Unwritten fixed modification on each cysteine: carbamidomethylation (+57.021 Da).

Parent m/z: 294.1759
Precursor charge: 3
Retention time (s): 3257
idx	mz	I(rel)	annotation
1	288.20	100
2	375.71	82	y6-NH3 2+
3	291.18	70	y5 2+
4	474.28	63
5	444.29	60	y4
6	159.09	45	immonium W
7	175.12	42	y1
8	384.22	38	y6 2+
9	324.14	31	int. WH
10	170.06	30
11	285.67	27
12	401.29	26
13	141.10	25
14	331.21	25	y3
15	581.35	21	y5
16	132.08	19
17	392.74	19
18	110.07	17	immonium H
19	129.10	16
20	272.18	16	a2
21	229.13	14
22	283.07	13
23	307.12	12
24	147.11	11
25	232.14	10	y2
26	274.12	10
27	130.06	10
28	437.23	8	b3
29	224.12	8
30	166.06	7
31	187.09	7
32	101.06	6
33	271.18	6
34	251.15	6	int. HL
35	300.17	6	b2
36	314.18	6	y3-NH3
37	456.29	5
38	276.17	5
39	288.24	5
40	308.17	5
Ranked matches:
1) LWHLVGR - 99%
Elemental formula: C42H65N13O8; Bonds covered: 6 of 6; Precursor neutral mass: 879.506 Da; Order taken from the database: none

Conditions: The biological material was derived from Cricetulus griseus. Sample conditions: strain: CHO-K1 (monoclonal antibody producing); material: cells; medium: SFM-II; treatment: 37 °C (no shift). Protease: trypsin. Spectra were recorded on Orbitrap Eclipse using HCD fragmentation.